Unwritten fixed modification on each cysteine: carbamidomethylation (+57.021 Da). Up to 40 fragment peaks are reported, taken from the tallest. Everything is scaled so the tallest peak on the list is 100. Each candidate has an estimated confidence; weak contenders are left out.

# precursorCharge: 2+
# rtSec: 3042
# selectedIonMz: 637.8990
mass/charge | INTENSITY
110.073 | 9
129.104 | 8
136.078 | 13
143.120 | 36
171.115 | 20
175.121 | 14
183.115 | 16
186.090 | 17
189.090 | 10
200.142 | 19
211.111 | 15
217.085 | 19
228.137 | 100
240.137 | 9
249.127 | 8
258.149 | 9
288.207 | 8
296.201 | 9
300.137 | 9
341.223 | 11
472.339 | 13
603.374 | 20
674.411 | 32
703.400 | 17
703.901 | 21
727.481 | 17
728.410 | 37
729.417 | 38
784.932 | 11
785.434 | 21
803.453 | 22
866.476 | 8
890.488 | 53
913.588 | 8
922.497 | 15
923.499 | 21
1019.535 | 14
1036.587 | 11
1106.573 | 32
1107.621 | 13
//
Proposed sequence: FTISVPLKEIK [65%]; LNSLFKQRLR [5%]
The fragments do not clearly separate these candidates.
Measured neutral mass: 1273.783 Da
Fragment ions, taking the likeliest candidate: 249.127 -> b2 | 727.481 -> y6 | 913.588 -> y8

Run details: The proteins were cleaved with trypsin. The peptide ions were fragmented by HCD; the mass spectrometer was Q Exactive HF-X.